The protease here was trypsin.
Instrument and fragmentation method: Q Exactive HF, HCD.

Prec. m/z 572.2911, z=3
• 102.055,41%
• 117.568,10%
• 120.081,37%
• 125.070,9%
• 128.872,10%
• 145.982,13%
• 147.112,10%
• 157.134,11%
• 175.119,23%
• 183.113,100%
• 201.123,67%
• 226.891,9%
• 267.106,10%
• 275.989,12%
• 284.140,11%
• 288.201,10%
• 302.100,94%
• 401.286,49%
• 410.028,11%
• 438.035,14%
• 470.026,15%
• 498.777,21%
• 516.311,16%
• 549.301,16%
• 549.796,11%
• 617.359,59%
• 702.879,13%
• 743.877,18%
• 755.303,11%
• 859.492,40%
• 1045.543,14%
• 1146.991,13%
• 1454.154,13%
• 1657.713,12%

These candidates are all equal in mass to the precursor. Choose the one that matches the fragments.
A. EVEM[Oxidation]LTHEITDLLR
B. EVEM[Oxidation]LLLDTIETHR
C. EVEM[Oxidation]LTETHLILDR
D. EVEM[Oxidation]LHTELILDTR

A; EVEM[Oxidation]LTHEITDLLR. Compare the matched b and y ions: 9 for A, 3 for B, 5 for C and 5 for D.

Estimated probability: 90%
Peaks accounted for:
mz,ion
201.12,a2
617.36,y5
401.29,y3
102.06,a1
859.49,y7
175.12,y1
498.78,y8++
743.88,y12++
516.31,y4
549.30,y9++
267.11,int(HE)
288.20,y2